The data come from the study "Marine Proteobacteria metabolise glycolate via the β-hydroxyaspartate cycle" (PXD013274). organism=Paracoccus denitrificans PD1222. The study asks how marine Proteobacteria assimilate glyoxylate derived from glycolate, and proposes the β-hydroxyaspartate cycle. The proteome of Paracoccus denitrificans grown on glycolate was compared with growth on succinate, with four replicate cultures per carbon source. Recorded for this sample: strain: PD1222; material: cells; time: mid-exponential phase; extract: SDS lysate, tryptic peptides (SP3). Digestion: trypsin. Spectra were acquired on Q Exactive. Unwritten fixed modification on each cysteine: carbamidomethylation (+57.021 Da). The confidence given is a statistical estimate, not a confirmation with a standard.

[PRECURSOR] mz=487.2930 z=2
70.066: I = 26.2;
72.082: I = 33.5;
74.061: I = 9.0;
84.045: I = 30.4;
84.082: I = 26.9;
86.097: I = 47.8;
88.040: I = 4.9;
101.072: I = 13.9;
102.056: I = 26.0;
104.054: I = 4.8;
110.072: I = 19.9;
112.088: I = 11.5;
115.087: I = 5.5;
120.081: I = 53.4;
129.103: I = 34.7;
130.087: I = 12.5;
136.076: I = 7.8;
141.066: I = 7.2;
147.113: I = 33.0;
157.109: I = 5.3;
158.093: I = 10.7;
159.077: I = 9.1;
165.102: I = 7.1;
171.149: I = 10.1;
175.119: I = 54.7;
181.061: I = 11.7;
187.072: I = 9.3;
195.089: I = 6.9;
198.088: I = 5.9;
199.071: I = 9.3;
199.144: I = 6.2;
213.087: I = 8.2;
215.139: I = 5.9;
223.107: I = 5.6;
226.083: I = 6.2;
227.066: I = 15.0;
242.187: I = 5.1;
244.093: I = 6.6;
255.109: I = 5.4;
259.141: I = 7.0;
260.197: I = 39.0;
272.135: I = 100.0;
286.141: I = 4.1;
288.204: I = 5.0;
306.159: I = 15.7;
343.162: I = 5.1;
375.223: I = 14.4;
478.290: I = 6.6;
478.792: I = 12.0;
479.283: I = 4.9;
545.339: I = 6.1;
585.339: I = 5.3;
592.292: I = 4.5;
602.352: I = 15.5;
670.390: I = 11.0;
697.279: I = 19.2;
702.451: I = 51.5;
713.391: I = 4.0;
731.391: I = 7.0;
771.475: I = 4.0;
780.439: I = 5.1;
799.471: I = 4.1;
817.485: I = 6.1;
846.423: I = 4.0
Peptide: RDTLVLTR [likely]; RDTLVITR [long shot]
Mass alone cannot separate the I and L versions.
Neutral mass: 972.571 Da
Annotation for the first candidate: 272.135 [b2] | 175.119 [y1] | 702.451 [y6] | 86.097 [Imm-L/I] | 72.082 [Imm-V] | 112.088 [Imm-R-NH3] | 158.093 [y1-NH3] | 74.061 [Imm-T] | 259.141 [y2-NH3] | 478.290 [p-H2O++] | 817.485 [y7] | 255.109 [b2-NH3] | 585.339 [b5] | 157.109 [y1-H2O] | 88.040 [Imm-D] | 799.471 [b7] | 771.475 [a7]
Likely also present: QDEGGIDLK, 2+, precursor 487.74. Ions: 147.113 [y1] | 244.093 [b2] | 260.197 [y2] | 375.223 [y3] | 602.352 [y6] | 731.391 [y7] | 846.423 [y8]